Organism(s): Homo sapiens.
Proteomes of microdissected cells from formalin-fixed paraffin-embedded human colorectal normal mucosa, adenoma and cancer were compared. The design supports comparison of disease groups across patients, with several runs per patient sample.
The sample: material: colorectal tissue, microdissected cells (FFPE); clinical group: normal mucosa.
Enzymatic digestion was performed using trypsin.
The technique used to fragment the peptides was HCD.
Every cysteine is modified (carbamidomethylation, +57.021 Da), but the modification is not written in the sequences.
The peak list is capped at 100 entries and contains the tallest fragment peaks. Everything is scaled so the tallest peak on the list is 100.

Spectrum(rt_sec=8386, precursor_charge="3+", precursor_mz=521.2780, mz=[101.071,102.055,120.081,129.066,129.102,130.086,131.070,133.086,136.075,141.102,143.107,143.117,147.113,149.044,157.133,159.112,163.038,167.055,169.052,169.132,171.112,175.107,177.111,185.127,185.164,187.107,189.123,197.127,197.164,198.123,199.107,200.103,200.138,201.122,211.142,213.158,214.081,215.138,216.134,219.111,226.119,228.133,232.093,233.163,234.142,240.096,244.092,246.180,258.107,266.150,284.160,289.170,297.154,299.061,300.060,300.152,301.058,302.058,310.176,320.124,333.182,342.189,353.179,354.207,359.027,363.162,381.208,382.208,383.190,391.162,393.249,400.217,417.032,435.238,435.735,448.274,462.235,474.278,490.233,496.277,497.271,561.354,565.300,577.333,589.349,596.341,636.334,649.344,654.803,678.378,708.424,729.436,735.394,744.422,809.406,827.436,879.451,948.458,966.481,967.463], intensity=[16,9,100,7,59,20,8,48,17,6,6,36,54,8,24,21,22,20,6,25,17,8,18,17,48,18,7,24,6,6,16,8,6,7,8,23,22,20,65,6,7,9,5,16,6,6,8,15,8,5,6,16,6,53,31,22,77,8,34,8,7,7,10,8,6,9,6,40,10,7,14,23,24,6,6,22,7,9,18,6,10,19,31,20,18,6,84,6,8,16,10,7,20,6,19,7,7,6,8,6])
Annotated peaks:
147.113,y1
246.180,y2
393.249,y3
197.127,y3 2+
565.300,y5
636.334,y6
735.394,y7
879.451,y9
966.481,y10
200.103,b2
400.217,b4
497.271,b5
596.341,b6
827.436,b9
129.102,y1-H2O
130.086,y1-NH3
382.208,b4-H2O
383.190,b4-NH3
809.406,b9-H2O
101.071,a1
214.081,int(SGS-H2O)
228.133,int(VAG)
232.093,int(SGS)
244.092,int(AGD)
266.150,int(PVS-H2O)
284.160,int(PVS)
320.124,int(GDF)
391.162,int(AGDF)
120.081,immonium F
Assignment: QASLPVSGSVAGDFVK
P(correct): 99%
PTMs: none; Calculated mass: 1560.8148 Da; Cleavages seen: 11 of 15; Protein match: Serine/threonine-protein kinase WNK2 (WNK2, Q9Y3S1); Taxon: Homo sapiens